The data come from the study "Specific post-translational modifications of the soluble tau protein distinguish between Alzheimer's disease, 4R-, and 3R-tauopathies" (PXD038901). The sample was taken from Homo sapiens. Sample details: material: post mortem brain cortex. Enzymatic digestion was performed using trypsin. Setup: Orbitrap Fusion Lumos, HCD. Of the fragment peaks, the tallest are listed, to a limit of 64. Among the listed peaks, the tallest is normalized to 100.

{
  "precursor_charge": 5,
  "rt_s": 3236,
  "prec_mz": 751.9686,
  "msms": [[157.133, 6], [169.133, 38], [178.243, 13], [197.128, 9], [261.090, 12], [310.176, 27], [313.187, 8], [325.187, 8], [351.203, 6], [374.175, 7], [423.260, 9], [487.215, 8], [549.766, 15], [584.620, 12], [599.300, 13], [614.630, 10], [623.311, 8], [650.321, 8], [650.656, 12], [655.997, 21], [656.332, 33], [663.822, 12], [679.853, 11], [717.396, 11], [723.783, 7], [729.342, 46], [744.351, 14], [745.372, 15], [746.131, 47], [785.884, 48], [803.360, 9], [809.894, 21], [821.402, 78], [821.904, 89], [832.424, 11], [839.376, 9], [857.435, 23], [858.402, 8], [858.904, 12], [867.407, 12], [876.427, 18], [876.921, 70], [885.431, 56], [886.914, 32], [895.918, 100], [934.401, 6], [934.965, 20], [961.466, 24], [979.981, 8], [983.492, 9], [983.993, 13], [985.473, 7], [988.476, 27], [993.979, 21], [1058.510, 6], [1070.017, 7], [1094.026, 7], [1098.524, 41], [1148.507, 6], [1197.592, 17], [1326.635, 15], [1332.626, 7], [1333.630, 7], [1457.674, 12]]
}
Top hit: LGSNDKEIMKELMEN[Deamidated]GPVQALMEVHEDFFLYK, firm
Mods: deamidation on N15 | Monoisotopic mass: 3754.7933 Da | Mass error: +3.6 ppm | Intensity explained: 85% | Bond coverage: 23 of 31 | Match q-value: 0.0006 | Protein match: Tubulointerstitial nephritis antigen-like (TINAGL1, Q9GZM7) | Position in protein: 346-377 | Taxon: Homo sapiens | Neutral mass: 3754.807 Da | Order taken from the database: L1-D5, K6-E7, K10-E11, Y31-K32
Annotated peaks:
mz,ion
169.133,internal PV-CO
197.128,internal PV
261.090,internal ME
310.176,y2
313.187,internal QAL
325.187,internal PVQ
374.175,internal EIM
423.260,y3
487.215,b5
549.766,y8++
599.300,y9++
623.311,b11++
655.997,y16+++
656.332,y16+++ M+1
663.822,y10++
679.853,b12++
717.396,y5
729.342,y11++
744.351,b7
745.372,b13++
785.884,y12++
809.894,b14++
821.402,y13++
821.904,y13++ M+1
832.424,y6
857.435,b8
858.402,b15-H2O++
858.904,b15-H2O++ M+1
867.407,b15++
876.427,y14-H2O++
876.921,y14-NH3++
885.431,y14++
886.914,b16-H2O++
895.918,b16++
934.965,y15++
961.466,y7
983.492,y16++
983.993,y16++ M+1
985.473,b18-NH3++
988.476,b9
993.979,b18++
1098.524,y8
1197.592,y9
1326.635,y10
1457.674,y11